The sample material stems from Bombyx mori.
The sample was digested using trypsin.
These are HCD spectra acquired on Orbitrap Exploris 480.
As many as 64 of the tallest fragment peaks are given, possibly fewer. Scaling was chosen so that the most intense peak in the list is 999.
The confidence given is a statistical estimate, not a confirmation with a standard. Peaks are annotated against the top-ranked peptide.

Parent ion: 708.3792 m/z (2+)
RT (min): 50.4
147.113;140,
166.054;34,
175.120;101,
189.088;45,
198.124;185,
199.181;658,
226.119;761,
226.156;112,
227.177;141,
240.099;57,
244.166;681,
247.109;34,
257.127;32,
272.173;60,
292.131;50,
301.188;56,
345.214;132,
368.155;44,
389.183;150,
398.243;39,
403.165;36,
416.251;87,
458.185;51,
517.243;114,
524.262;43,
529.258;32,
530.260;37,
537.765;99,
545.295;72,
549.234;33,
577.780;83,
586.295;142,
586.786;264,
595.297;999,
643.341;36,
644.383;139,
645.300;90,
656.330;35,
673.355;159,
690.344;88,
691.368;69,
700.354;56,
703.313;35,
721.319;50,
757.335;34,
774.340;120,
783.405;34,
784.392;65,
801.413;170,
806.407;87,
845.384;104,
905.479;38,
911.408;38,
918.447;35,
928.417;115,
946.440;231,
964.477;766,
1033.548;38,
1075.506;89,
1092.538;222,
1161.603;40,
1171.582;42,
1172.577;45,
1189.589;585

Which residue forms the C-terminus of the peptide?
Lysine, i.e. K.

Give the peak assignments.
147.113 = y1 +K, 244.166 = y2 +P, 345.214 = y3 +T, 416.251 = y4 +A, 545.295 = y5 +E, 673.355 = y6 +Q, 801.413 = y7 +Q, 964.477 = y8 +Y, 1092.538 = y9 +Q, 1189.589 = y10 +P, 595.297 = y10^2, 227.177 = b2 +II, 226.156 = y2-H2O, 398.243 = y4-H2O, 656.330 = y6-NH3, 783.405 = y7-H2O, 784.392 = y7-NH3, 1075.506 = y9-NH3, 537.765 = y9-H2O^2, 1171.582 = y10-H2O, 586.295 = y10-H2O^2, 586.786 = y10-NH3^2, 199.181 = a2, 198.124 = int PQ-CO, 226.119 = int PQ, 257.127 = int QQ, 292.131 = int QY, 389.183 = int PQY, 517.243 = int PQYQ, 549.234 = int YQQE, 645.300 = int PQYQQ, 774.340 = int PQYQQE, 1172.577 = y10-H2O 13C

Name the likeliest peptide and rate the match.
IIPQYQQEATPK
Probability correct: 0.99
Could also be: none close

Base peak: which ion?
You are looking at y10^2 at m/z 595.297, which corresponds to the last 10 residues (PQYQQEATPK), charge 2+.